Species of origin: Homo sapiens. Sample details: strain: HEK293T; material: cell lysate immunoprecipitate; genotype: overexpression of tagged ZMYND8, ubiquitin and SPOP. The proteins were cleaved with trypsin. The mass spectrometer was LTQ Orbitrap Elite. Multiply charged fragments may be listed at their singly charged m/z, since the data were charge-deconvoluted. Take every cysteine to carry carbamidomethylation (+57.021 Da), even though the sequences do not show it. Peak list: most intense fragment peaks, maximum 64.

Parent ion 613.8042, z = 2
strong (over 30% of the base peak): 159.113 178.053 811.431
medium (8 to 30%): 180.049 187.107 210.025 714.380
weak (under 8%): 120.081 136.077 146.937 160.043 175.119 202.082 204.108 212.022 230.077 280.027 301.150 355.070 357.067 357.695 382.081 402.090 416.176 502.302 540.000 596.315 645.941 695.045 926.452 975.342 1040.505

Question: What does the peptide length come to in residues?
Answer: Number of residues: 11.

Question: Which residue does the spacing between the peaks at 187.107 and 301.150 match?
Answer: The gap amounts to 114.043; the matching residue is asparagine (N) at residue mass 114.043.

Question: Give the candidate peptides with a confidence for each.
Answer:
#1 SVNDPPDVLDR (0.99)

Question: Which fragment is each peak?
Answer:
- 159.113: a2+
- 175.119: y1+
- 187.107: b2+
- 202.082: int(ND-CO)
- 230.077: int(ND)
- 301.150: b3+
- 357.695: y6++
- 416.176: b4+
- 502.302: y4+
- 714.380: y6+
- 811.431: y7+
- 926.452: y8+
- 1040.505: y9+

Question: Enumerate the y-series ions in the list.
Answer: y1, y4, y6, y7, y8 and y9.

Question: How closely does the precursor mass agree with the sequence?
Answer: Error 0.0 ppm vs. calculated m/z 613.8042.